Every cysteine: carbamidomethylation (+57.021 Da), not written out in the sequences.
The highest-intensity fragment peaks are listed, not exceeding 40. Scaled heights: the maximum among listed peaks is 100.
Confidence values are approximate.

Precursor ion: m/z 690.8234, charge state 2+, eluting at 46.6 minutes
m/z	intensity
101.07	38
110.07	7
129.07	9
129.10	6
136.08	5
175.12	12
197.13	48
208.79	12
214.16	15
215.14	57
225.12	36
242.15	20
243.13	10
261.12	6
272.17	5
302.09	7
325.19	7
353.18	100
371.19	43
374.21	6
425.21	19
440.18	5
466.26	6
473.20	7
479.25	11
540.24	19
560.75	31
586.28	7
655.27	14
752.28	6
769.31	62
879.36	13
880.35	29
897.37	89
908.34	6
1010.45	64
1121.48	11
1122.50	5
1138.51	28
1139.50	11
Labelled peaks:
353.18 b3-H2O
897.37 y7
1010.45 y8
769.31 y6
215.14 a2
371.19 b3
101.07 imm(Q)
225.12 b2-H2O
560.75 y9-H2O 2+
880.35 y7-NH3
1138.51 y9
242.15 internal IQ
540.24 y4
425.21 y3
214.16 internal IQ-CO
655.27 y5
879.36 y7-H2O
175.12 y1
1121.48 y9-NH3
243.13 b2
752.28 y6-NH3
466.26 b4-H2O
136.08 imm(Y)
440.18 y7-H2O 2+
Plausible peptides:
* EIQIQNDDSYR	confident, 99%
Bond coverage: 8 of 10
Observed mass: 1379.632 Da

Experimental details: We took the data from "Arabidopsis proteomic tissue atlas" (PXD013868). Material from Arabidopsis thaliana was analysed. The sample: strain: Columbia-0; genotype: wild type. Digestion of the proteins employed trypsin. Mass spectrometer Q Exactive HF, fragmentation HCD.